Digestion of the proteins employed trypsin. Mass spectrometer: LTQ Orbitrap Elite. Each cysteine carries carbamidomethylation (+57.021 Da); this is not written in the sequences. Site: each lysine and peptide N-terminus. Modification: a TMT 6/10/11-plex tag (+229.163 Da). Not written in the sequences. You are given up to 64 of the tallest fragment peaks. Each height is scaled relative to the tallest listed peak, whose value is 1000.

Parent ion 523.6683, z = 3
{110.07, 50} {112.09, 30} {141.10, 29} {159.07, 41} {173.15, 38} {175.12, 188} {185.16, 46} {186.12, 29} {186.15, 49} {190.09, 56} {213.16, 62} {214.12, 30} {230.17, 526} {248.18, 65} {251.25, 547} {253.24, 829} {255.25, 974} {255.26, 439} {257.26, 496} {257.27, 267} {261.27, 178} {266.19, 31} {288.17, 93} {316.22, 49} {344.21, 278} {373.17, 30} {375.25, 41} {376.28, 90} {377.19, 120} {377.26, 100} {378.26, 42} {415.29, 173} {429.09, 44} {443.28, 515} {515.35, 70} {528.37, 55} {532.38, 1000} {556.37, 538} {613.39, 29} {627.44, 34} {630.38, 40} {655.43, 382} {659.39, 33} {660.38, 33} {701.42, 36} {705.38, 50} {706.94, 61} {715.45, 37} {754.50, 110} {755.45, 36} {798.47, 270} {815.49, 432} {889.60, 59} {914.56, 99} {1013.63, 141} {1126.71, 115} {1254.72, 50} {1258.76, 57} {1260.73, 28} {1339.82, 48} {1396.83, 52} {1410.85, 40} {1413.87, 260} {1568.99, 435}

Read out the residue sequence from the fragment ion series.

Taking the precursor at m/z 523.6683 with its charge of 3+, we get a neutral mass of 1567.983 Da.

y ladder, starting at 19.018 for water plus a proton, read from the C-terminus:
y1 175.12: +156.10 = R
y2 532.38: +357.26 = K(+229.16)
y 815.49: +283.11 = a stretch that the mass alone does not identify
y 914.56: +99.07 = V
y 1013.63: +99.07 = V
y 1126.71: +113.08 = L/I
Gap between the last y ion and the whole peptide (MH+): 442.28 = perhaps G + R, or N + V, after taking off the terminal +229.16 (order unknown)

With a proton (1.007) as the starting point, the b ladder from the N-terminus reads:
b1 344.21: +343.20 = N with the terminal +229.16
b2 443.28: +99.07 = V
b3 556.37: +113.09 = L/I
b4 655.43: +99.06 = V
b5 754.50: +99.07 = V

What the steps support is NVLVV{283.11}KR; they leave the rest open. Mass does not tell L from I, so L stands for either.

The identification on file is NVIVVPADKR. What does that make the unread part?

PAD accounts for the 283.11 gap (calc. 283.117).
Its calculated mass is 1567.982 Da, and the precursor gives 1567.983.

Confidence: firm
Annotated peaks: 112.09 immonium R-NH3; 175.12 y1+; 185.16 int(VI-CO); 213.16 int(VI); 230.17 cleaved tag; 316.22 a1+; 344.21 b1+; 415.29 a2+; 443.28 b2+; 515.35 y2-NH3+; 528.37 a3+; 532.38 y2+; 556.37 b3+; 613.39 y9++; 627.44 a4+; 630.38 y3-NH3+; 655.43 b4+; 701.42 y4-NH3+; 754.50 b5+; 798.47 y5-NH3+; 815.49 y5+; 914.56 y6+; 1013.63 y7+; 1126.71 y8+; 1568.99 parent+